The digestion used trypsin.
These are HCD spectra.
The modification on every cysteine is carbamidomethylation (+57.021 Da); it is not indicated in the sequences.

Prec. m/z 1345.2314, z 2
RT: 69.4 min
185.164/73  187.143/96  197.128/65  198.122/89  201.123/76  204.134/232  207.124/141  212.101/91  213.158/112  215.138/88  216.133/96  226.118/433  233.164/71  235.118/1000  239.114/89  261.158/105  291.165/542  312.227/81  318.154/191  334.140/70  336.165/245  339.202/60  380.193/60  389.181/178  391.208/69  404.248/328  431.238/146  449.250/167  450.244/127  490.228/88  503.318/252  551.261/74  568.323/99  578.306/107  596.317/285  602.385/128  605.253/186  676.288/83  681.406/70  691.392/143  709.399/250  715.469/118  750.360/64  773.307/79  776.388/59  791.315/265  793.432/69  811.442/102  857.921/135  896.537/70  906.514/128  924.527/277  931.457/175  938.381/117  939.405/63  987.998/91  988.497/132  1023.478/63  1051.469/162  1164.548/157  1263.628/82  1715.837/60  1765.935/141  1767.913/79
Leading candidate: SKPHTLFLPQYTDADFILVVLSGK (confidence 0.50); or SKPHTIFLPQYTDADFILVVLSGK (confidence 0.50)
Neutral mass: 2688.448 Da
Assignments (best match): y2 = 204.134; y3 = 291.165; y4 = 404.248; y5 = 503.318; y6 = 602.385; y7 = 715.469; y16 = 1765.935; b2 = 216.133; b4 = 450.244; b7 = 811.442; b8 = 924.527; b15^2+ = 857.921; b16^2+ = 931.457; b17^2+ = 987.998; b2-H2O = 198.122; b7-H2O = 793.432; b8-H2O = 906.514; a8 = 896.537; LVV internal = 312.227; PHT-H2O internal = 318.154; ADF internal = 334.140; PHT internal = 336.165; LPQ internal = 339.202; PQY internal = 389.181; PHTL internal = 449.250; PQYT internal = 490.228; PHTLF internal = 596.317; PQYTD internal = 605.253; PQYTDA internal = 676.288; PHTLFL internal = 709.399; b17^2+ isotope = 988.497